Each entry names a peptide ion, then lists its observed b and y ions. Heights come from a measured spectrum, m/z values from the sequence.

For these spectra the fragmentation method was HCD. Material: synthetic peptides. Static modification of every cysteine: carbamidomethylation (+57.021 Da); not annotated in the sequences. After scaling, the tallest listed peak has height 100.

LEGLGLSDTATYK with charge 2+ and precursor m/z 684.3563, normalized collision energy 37
147.1128[39] [y1+]
243.1339[85] [b2+]
300.1554[100] [b3+]
310.1761[26] [y2+]
411.2238[41] [y3+]
482.2609[18] [y4+]
583.3086[36] [y5+]
698.3356[16] [y6+]
785.3676[44] [y7+]
898.4517[16] [y8+]
955.4731[48] [y9+]
1068.5571[9] [y10+]
1125.5786[28] [y11+]

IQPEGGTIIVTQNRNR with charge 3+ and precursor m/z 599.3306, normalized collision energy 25
175.1190[1] [y1+]
242.1499[19] [b2+]
289.1619[1] [y2+]
444.2439[1] [y7++]
500.7859[1] [y8++]
557.3280[1] [y9++]
607.8518[1] [y10++]
636.3625[1] [y11++]
664.8733[5] [y12++]
729.3946[2] [y13++]
777.9210[100] [y14++]
841.9503[1] [y15++]

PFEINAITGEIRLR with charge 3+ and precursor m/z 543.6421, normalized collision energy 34
175.1190[19] [y1+]
245.1284[29] [b2+]
279.1977[7] [y4++]
288.2030[3] [y2+]
374.1711[18] [b3+]
422.7536[3] [y7++]
479.2956[8] [y8++]
514.8142[16] [y9++]
557.3882[3] [y4+]
571.8356[35] [y10++]
628.3777[51] [y11++]
692.8990[100] [y12++]
743.4523[3] [y6+]
766.4332[89] [y13++]
844.4999[8] [y7+]